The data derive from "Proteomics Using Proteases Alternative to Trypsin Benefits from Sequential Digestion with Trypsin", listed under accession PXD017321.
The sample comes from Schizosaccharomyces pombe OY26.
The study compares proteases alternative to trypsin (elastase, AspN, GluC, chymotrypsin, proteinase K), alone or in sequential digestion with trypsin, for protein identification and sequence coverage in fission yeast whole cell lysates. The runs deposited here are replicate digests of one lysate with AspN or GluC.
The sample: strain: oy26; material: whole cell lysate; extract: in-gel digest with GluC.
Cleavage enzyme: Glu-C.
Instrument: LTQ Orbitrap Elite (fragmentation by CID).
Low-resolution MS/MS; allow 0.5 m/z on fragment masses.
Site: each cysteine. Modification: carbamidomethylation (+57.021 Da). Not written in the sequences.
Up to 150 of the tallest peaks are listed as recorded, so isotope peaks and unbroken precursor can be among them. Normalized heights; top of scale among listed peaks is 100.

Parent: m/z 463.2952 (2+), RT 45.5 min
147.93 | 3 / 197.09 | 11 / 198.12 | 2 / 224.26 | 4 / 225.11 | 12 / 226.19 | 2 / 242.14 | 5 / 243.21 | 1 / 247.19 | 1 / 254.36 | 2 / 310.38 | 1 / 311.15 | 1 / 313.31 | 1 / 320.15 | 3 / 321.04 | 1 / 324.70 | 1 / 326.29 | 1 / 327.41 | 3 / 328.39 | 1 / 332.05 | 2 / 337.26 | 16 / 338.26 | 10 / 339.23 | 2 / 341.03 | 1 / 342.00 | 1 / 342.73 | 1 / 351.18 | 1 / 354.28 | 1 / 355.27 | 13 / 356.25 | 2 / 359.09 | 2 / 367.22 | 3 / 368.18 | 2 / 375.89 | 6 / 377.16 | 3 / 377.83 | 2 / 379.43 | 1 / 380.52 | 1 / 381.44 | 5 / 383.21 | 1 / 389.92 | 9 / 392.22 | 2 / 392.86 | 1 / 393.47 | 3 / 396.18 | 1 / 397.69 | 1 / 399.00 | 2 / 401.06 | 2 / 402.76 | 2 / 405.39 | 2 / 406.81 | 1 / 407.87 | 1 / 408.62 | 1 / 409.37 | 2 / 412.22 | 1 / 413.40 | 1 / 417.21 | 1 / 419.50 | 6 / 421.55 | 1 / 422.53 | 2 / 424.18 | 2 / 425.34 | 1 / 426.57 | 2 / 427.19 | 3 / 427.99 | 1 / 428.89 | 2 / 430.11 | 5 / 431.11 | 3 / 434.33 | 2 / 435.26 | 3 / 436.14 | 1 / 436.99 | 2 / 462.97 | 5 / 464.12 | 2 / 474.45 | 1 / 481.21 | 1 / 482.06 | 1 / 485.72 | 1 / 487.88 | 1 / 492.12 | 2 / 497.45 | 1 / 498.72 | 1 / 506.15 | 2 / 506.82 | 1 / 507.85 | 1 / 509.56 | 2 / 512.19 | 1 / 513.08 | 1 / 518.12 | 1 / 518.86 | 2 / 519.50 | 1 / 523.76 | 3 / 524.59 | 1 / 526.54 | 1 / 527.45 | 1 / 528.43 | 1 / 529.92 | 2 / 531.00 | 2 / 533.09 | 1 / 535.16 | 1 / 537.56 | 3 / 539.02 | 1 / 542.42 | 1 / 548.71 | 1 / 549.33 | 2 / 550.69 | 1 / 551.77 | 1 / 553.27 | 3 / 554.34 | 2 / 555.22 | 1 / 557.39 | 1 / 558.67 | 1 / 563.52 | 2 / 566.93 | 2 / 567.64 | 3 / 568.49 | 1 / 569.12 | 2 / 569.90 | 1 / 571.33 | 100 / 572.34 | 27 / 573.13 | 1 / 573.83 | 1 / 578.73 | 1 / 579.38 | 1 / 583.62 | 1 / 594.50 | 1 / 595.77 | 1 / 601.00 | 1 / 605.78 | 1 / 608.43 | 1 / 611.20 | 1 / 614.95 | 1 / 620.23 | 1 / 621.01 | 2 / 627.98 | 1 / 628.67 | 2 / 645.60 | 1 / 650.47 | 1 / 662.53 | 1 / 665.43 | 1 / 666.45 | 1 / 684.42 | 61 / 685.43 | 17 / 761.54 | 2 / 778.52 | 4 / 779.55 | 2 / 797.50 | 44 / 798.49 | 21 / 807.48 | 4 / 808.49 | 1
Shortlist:
- KLIPRAVE (almost certain)
Monoisotopic mass: 924.5757 Da | Precursor mass error: +0.2 ppm | Share of listed intensity explained: 62% | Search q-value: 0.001 | Protein's organism: Schizosaccharomyces pombe | Residues the ladder does not order: P4-V7
Peak assignments: 147.93 (y1+), 224.26 (b2-H2O+), 225.11 (b2-NH3+), 242.14 (b2+), 327.41 (a3+), 337.26 (b3-H2O+), 355.27 (b3+), 356.25 (b3+ M+1), 389.92 (b7++), 434.33 (b4-H2O+), 435.26 (b4-NH3+), 436.14 (b4-NH3+ M+1), 553.27 (y5-H2O+), 571.33 (y5+), 572.34 (y5+ M+1), 684.42 (y6+), 685.43 (y6+ M+1), 778.52 (b7+), 779.55 (b7+ M+1), 797.50 (y7+), 798.49 (y7+ M+1)